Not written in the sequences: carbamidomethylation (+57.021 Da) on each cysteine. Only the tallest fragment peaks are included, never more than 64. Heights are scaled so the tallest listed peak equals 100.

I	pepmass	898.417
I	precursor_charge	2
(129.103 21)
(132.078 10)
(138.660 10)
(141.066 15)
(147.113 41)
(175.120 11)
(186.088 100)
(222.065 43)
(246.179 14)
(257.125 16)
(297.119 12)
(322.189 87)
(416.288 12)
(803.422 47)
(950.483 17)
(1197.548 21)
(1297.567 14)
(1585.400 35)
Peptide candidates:
1. ANANQTDMFGNTDAVVK (prob. 90%)
Modifications: none | Calculated monoisotopic mass: 1794.8207 Da | Share of listed intensity explained: 48% | Cleavages seen: 6 of 16 | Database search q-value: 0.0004 | Protein match: Coatomer subunit alpha (SMACR_03535, A0A8S8ZZB5) | Position in protein: 192-208 | Protein's organism: Sordaria macrospora | Observed mass: 1794.819 Da | Order taken from the database: A1-N2, N4-F9, G10-D13, A14-V15
Peak assignments: 147.113: y1 | 246.179: y2 | 416.288: y4 | 803.422: y8 | 186.088: b2 | 257.125: b3 | 129.103: y1-H2O

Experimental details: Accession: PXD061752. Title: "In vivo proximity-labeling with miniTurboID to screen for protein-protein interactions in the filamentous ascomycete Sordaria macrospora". Source species: Sordaria macrospora. Conditions of this sample: material: mycelium, biotin affinity-enriched proteins; medium: Biomalt maize medium. enzyme=trypsin. Run on Q Exactive HF. Note that fragments of known charge are reported as if singly charged.